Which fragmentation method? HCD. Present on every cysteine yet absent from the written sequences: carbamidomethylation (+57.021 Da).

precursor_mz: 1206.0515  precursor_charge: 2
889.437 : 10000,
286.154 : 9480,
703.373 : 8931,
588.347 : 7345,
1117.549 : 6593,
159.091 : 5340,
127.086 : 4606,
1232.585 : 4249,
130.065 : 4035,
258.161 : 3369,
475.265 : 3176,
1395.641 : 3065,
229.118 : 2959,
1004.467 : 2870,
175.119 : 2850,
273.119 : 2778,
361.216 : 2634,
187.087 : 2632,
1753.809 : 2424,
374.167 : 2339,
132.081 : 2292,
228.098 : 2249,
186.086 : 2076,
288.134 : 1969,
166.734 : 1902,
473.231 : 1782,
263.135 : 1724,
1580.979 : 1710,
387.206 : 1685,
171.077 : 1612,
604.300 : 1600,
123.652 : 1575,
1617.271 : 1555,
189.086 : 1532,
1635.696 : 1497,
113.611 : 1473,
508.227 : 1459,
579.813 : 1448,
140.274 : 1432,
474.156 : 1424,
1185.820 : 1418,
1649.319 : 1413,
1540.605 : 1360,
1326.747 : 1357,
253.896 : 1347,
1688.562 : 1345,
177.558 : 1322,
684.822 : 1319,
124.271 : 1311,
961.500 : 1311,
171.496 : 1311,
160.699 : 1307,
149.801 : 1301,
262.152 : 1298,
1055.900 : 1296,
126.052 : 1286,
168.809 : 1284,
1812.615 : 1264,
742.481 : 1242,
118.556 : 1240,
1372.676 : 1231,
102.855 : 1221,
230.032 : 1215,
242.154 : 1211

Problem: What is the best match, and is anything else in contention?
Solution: VWTSGQVEEYDLDADDINSRV - 99%

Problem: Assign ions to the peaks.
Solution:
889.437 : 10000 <y8>,
286.154 : 9480 <b2>,
703.373 : 8931 <y6>,
588.347 : 7345 <y5>,
1117.549 : 6593 <y10>,
159.091 : 5340 <imm(W)>,
127.086 : 4606 <unknown>,
1232.585 : 4249 <y11>,
130.065 : 4035 <unknown>,
258.161 : 3369 <a2>,
475.265 : 3176 <y4>,
1395.641 : 3065 <y12>,
229.118 : 2959 <int. VE>,
1004.467 : 2870 <y9>,
175.119 : 2850 <unknown>,
273.119 : 2778 <int. SGQ>,
361.216 : 2634 <y3>,
187.087 : 2632 <unknown>,
1753.809 : 2424 <unknown>,
374.167 : 2339 <int. TSGQ>,
132.081 : 2292 <unknown>,
228.098 : 2249 <unknown>,
186.086 : 2076 <int. GQ>,
288.134 : 1969 <int. WT>,
166.734 : 1902 <unknown>,
473.231 : 1782 <unknown>,
263.135 : 1724 <unknown>,
1580.979 : 1710 <unknown>,
387.206 : 1685 <b3>,
171.077 : 1612 <int. TS-H2O>,
604.300 : 1600 <unknown>,
123.652 : 1575 <unknown>,
1617.271 : 1555 <unknown>,
189.086 : 1532 <int. TS>,
1635.696 : 1497 <unknown>,
113.611 : 1473 <unknown>,
508.227 : 1459 <unknown>,
579.813 : 1448 <unknown>,
140.274 : 1432 <unknown>,
474.156 : 1424 <unknown>,
1185.820 : 1418 <unknown>,
1649.319 : 1413 <unknown>,
1540.605 : 1360 <unknown>,
1326.747 : 1357 <unknown>,
253.896 : 1347 <unknown>,
1688.562 : 1345 <unknown>,
177.558 : 1322 <unknown>,
684.822 : 1319 <unknown>,
124.271 : 1311 <unknown>,
961.500 : 1311 <unknown>,
171.496 : 1311 <unknown>,
160.699 : 1307 <unknown>,
149.801 : 1301 <unknown>,
262.152 : 1298 <unknown>,
1055.900 : 1296 <unknown>,
126.052 : 1286 <unknown>,
168.809 : 1284 <unknown>,
1812.615 : 1264 <unknown>,
742.481 : 1242 <unknown>,
118.556 : 1240 <unknown>,
1372.676 : 1231 <unknown>,
102.855 : 1221 <unknown>,
230.032 : 1215 <unknown>,
242.154 : 1211 <unknown>

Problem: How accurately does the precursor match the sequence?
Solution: The calculated value is m/z 1206.0535, and the resulting error is -1.7 ppm.

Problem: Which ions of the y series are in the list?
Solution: y3, y4, y5, y6, y8, y9, y10, y11 and y12.

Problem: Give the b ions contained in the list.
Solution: b2 and b3.